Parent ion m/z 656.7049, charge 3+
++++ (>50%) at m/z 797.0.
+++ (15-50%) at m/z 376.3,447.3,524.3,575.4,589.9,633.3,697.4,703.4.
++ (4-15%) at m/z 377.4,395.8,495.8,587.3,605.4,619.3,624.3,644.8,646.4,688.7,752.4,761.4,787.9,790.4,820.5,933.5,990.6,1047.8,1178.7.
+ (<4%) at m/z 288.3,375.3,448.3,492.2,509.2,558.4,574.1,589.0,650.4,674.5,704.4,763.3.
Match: (+229.16)-VYLSAGLGGMSGAQAK(+229.16)
Certainty: 99%
PTMs: a TMT 6/10/11-plex tag on the N-terminus and a TMT 6/10/11-plex tag on K16; Error: +0.7 ppm; Share of listed intensity explained: 90%; Backbone bonds with an ion: 11 of 15; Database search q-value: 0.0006; From protein: urocanate hydratase (PAPYR_5116, A0ABQ8UQS3); Taxon: Paratrimastix pyriformis; Observed mass: 1967.093 Da; Residues whose order the peaks leave open: V1-Y2, S4-L7
Peak annotations: 376.3 y1, 447.3 y2, 575.4 y3, 288.3 y3^2, 646.4 y4, 703.4 y5, 790.4 y6, 395.8 y6^2, 492.2 b2, 605.4 b3, 933.5 b7, 990.6 b8, 495.8 b8^2, 1047.8 b9, 524.3 b9^2, 1178.7 b10, 589.9 b10^2, 633.3 b11^2, 697.4 b13^2, 761.4 b14^2, 797.0 b15^2, 558.4 y3-NH3, 587.3 b3-H2O, 674.5 b4-H2O, 752.4 b14-H2O^2, 787.9 b15-H2O^2, 377.4 y1 isotope, 448.3 y2 isotope, 704.4 y5 isotope

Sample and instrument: Source organism: Paratrimastix pyriformis. Recorded for this sample: material: cells; tmt channels: differential centrifugation subcellular fractions (LOPIT). For digestion, trypsin was used. Setup: Orbitrap Fusion, CID. Fragment masses are of low resolution, good to about 0.5 m/z.